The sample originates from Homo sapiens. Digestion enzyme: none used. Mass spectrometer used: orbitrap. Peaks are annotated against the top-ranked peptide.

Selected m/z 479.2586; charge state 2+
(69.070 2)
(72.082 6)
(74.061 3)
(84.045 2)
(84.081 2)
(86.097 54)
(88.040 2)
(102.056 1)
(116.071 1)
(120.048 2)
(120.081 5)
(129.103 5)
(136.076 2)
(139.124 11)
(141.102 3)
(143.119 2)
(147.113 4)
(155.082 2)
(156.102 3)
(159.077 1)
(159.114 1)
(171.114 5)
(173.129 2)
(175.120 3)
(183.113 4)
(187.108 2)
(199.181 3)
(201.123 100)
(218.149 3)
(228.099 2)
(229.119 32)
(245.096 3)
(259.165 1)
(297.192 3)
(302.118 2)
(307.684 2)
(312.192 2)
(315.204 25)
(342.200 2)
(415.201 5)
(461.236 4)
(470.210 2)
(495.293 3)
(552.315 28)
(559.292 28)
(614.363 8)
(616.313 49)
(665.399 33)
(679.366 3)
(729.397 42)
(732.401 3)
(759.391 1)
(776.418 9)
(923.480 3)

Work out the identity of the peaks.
{"147.11": "y1+", "218.15": "y2+", "315.20": "y3+", "559.29": "y5+", "616.31": "y6+", "729.40": "y7+", "229.12": "b2+", "342.20": "b3+", "129.10": "y1-H2O+", "297.19": "y3-H2O+", "495.29": "y5-CH4SO+", "552.32": "y6-CH4SO+", "665.40": "y7-CH4SO+", "88.04": "a1+", "201.12": "a2+", "143.12": "internal IG-CO", "155.08": "internal GP", "171.11": "internal IG", "245.10": "internal PM(+15.99)", "302.12": "internal GPM(+15.99)", "415.20": "internal IGPM(+15.99)", "84.08": "imm K-NH3", "86.10": "imm L/I"}

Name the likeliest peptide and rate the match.
DIIGPM(+15.99)PAK
Confidence: 0.99
Other contenders: none found

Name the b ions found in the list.
b2 and b3.

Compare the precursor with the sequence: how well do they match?
The calculated value is m/z 479.2573, and the resulting error is +2.7 ppm.